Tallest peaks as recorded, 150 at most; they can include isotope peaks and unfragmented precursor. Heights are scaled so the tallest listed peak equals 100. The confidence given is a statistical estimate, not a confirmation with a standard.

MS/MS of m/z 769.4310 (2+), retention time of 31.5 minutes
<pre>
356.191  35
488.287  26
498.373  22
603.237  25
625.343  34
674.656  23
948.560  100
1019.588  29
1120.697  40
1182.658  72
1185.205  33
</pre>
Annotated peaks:
488.29: y4
625.34: y5 +H
948.56: y8 +PLL
1019.59: y9 +A
1182.66: y10 +Y
356.19: b3 +NLQ
Putative IDs: {"NLQYAPLLHQVNK": "90%"}
Chemical formula: C70H112N20O19 | Calculated monoisotopic mass: 1536.8413 Da | Matched intensity: 68% | Order not fixed by the main ion series: N1-Q3, P6-L8, Q10-K13

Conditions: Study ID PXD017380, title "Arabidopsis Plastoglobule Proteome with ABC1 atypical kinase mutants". Species sampled: Arabidopsis thaliana. The sample: strain: Col-0; time: 2.5 weeks growth; medium: soil, 16 hour photoperiod. Protein digestion was performed with trypsin. Run on Q Exactive.